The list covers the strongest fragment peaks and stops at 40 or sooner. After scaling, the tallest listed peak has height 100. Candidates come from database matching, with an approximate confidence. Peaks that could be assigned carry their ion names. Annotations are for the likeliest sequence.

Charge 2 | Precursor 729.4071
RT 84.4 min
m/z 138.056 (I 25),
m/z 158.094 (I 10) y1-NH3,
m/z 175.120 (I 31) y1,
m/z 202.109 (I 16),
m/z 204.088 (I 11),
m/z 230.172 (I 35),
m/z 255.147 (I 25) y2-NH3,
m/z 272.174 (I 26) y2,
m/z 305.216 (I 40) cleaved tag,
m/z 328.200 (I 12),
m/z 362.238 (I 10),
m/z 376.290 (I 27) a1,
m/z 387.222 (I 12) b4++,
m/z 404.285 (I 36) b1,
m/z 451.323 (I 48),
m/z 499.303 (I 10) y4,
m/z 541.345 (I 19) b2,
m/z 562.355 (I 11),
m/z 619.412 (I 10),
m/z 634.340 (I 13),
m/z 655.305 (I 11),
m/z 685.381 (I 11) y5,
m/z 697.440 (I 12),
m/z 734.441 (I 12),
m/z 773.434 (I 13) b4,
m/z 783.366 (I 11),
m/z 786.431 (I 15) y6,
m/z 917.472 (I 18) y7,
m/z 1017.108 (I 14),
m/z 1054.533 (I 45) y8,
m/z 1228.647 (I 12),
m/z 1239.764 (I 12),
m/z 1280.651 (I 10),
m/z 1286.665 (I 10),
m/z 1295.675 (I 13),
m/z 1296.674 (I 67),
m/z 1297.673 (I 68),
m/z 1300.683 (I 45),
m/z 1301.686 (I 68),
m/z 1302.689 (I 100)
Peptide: [TMTpro]-VHMTWVQPR, near certain, 99%
Elemental formula: C60[13C]7H105N17[15N]2O15S | Precursor mass error: +4.3 ppm | Explained intensity: 34% | Source protein: 26S proteasome non-ATPase regulatory subunit 13 (Psmd13, Q9WVJ2) | Precursor neutral mass: 1456.800 Da

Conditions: The biological source of the sample is Mus musculus. Sample details: run type: fraction series; material: hippocampus; fraction: 12. The sample was digested using trypsin. Spectra from Orbitrap Exploris 480, fragmentation method HCD.